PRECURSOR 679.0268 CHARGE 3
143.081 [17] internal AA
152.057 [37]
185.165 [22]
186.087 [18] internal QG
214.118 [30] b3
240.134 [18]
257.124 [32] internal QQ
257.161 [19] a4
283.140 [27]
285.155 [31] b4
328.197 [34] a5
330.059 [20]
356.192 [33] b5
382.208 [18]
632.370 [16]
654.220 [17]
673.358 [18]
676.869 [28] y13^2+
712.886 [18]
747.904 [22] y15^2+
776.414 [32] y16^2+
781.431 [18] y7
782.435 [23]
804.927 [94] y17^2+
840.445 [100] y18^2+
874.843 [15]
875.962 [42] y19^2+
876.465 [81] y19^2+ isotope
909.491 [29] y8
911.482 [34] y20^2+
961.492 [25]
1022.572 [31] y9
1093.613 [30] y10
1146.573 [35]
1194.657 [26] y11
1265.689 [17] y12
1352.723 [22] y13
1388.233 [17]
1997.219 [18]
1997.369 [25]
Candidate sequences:
1) GGVAAAGGAASATALQQAHQGLK	99%
Mods: none
Formula: C85H143N29O29
Precursor mass error: -1.0 ppm
Share of listed intensity explained: 69%
Species: Chlamydomonas reinhardtii
Precursor neutral mass: 2034.059 Da

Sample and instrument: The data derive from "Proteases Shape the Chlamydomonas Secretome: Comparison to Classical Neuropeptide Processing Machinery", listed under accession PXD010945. The analysed material came from Chlamydomonas reinhardtii. The sample: material: soluble secretome of mating gametes; extract: SDS-PAGE gel slice, tryptic digest. The protease here was trypsin. Source instrument: Orbitrap Fusion.